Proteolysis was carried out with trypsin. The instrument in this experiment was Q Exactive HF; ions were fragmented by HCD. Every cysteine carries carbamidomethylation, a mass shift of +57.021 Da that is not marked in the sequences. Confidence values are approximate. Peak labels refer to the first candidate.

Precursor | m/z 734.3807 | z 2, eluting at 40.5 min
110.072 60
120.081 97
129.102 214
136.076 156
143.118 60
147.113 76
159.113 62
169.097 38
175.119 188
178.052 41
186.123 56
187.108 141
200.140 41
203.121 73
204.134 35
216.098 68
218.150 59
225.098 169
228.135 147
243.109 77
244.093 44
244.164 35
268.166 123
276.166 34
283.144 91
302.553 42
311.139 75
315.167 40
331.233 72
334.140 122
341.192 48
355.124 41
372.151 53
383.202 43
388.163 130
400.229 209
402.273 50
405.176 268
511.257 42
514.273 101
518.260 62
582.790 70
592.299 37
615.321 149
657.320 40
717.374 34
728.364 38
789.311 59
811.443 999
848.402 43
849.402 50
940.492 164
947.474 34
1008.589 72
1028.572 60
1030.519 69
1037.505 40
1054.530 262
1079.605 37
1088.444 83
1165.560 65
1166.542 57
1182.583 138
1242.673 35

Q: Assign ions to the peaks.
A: 159.113 (a2), 169.097 (b2-H2O), 175.119 (y1), 187.108 (b2), 200.140 (int VQ-CO), 216.098 (int TN), 228.135 (int VQ), 243.109 (int QN), 244.093 (int NE), 268.166 (b3-H2O), 315.167 (int SVQ), 372.151 (int QNE), 383.202 (y3-NH3), 400.229 (y3), 514.273 (y4), 582.790 (y10-H2O++), 615.321 (y5), 657.320 (b6), 811.443 (y7), 940.492 (y8), 1037.505 (y9-NH3), 1054.530 (y9), 1165.560 (y10-NH3), 1182.583 (y10)

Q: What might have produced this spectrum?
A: VSVQNEPVTNPQR, 0.99